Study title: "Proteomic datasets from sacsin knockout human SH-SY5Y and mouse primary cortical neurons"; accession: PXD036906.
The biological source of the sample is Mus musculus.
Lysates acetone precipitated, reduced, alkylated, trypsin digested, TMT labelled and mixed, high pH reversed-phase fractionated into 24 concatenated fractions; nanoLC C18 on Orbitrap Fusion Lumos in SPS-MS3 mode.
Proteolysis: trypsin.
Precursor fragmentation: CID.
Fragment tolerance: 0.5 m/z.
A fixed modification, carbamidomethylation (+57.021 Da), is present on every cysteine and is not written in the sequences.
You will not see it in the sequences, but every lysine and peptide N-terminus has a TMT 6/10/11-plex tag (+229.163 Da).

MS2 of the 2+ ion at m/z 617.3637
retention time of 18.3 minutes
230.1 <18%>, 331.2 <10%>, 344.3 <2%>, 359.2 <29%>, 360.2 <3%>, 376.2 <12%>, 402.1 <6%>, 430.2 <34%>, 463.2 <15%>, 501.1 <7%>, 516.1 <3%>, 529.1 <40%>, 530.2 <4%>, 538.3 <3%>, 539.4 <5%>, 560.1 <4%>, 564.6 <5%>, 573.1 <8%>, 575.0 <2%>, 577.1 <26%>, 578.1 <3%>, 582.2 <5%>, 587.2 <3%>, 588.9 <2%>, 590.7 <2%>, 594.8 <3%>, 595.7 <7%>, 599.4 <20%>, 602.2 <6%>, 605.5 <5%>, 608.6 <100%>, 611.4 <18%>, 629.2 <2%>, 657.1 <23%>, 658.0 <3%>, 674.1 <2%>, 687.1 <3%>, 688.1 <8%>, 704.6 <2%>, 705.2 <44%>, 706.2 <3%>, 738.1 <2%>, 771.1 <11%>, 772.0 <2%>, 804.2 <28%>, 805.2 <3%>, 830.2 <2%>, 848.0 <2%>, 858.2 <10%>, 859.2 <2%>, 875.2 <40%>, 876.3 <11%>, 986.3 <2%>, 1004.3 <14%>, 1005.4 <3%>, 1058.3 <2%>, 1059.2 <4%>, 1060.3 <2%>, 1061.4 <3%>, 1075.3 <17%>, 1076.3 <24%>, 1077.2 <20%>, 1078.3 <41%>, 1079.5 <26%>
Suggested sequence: EAVQNSK
Assignment confidence: 0.99
Runners-up: none close
Molecular formula: C47[13C]8H94N12[15N]2O17 | Calculated monoisotopic mass: 1232.7130 Da | Mass error: -0.2 ppm | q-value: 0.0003 | Organism: Mus musculus | Neutral mass: 1232.713 Da | Residues whose order the peaks leave open: none
Identified fragments: 331.2 a1, 359.2 b1, 360.2 b1 13C, 376.2 y1, 402.1 a2, 430.2 b2, 463.2 y2, 501.1 a3, 529.1 b3, 530.2 b3 13C, 560.1 y3-NH3, 577.1 y3, 578.1 y3 13C, 608.6 precursor-H2O 2+, 657.1 b4, 658.0 b4 13C, 687.1 y4-H2O, 688.1 y4-NH3, 705.2 y4, 706.2 y4 13C, 771.1 b5, 772.0 b5 13C, 804.2 y5, 805.2 y5 13C, 858.2 b6, 859.2 b6 13C, 875.2 y6, 876.3 y6 13C